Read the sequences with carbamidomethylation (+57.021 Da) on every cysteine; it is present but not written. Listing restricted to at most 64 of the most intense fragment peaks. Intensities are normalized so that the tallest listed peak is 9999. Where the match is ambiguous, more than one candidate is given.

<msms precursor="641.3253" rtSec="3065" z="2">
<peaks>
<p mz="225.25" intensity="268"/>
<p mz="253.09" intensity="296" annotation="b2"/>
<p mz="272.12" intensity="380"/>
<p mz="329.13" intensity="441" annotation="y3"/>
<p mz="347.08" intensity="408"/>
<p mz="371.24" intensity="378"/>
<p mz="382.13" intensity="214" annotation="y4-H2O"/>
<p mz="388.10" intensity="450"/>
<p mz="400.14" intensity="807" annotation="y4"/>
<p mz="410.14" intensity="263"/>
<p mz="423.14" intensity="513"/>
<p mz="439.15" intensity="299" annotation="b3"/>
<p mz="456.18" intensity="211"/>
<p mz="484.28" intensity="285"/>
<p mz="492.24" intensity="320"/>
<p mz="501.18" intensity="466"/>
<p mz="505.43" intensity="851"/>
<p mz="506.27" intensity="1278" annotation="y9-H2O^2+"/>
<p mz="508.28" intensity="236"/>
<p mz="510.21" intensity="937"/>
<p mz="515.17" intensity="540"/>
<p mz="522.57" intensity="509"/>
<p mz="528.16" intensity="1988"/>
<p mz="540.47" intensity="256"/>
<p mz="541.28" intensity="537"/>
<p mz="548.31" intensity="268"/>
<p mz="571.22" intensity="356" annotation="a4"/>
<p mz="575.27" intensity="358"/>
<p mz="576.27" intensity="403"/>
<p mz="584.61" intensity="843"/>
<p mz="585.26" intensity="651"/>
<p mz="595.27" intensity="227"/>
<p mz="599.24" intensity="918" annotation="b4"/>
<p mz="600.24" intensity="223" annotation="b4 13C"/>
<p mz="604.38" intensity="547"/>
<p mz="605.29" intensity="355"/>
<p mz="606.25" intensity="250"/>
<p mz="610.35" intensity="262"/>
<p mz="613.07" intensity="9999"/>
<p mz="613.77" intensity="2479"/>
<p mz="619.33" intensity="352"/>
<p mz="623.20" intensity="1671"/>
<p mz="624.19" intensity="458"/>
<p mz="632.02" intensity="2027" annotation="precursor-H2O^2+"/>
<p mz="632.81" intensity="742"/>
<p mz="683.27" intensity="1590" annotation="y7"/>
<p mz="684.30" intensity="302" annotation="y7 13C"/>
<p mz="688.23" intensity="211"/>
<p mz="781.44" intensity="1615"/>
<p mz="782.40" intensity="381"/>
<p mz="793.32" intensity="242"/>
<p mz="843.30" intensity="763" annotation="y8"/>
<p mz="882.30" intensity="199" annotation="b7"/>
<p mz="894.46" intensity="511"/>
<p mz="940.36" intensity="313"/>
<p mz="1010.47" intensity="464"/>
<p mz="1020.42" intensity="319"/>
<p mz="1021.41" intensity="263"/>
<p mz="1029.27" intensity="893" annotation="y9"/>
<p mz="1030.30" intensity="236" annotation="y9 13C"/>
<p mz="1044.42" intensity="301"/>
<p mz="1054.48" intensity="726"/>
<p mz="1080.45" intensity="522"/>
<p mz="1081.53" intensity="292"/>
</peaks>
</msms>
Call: [+26.0157]-LLWCPADAPGR
P(correct): 85%
Alternative assignments: other, 15%
Theoretical neutral mass: 1280.6336 Da; Mass error: +1.9 ppm; Bonds covered: 5 of 10; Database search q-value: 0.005; Precursor neutral mass: 1280.636 Da; Stretches of unproven order: L1-L2, P5-D7, P9-R11

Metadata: Conditions of this sample: run type: standard; material: synthetic tryptic peptide pool. The peptide ions were fragmented by CID; the mass spectrometer was Orbitrap Fusion ETD. Fragments were measured at unit resolution, so match them within 0.5 m/z. Sample: chemically synthesised peptides.